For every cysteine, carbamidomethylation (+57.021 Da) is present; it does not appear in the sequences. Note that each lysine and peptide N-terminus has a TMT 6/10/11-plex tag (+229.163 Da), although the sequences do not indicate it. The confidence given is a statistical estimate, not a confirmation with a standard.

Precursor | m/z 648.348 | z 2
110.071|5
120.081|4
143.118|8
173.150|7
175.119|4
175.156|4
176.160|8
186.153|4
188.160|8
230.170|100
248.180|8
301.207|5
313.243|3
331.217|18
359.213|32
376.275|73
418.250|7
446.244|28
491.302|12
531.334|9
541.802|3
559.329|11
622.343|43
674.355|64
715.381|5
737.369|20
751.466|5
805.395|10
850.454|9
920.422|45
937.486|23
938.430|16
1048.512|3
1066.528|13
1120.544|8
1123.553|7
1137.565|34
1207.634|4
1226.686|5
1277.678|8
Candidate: ESIDMDK - 99%
Modifications: only the fixed ones
Share of listed intensity explained: 74%
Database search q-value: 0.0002
Source protein: Methylenetetrahydrofolate--tRNA-(uracil-5-)-methyltransferase TrmFO (trmFO, P64234)
Position in protein: 168-174
Organism: Staphylococcus aureus
Order not fixed by the main ion series: none
Marked peaks: 230.17 whole tag | 331.22 a1 | 359.21 b1 | 376.28 y1 | 418.25 a2 | 446.24 b2 | 491.30 y2 | 531.33 a3 | 559.33 b3 | 622.34 y3 | 674.36 b4 | 737.37 y4 | 805.40 b5 | 850.45 y5 | 920.42 b6 | 937.49 y6

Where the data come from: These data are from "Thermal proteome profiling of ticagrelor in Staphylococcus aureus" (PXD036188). Sample from Staphylococcus aureus. Cells or lysate treated with ticagrelor doses, heated across a temperature range; soluble protein collected, processed by modified SP3, trypsin-digested, TMT-labelled, analysed by shotgun LC-MS/MS on a Q Exactive Orbitrap. Experimental condition: tmt mix: ticagrelor doses and temperatures (2D thermal proteome profiling). Protein cleavage by trypsin. MS used: Q Exactive.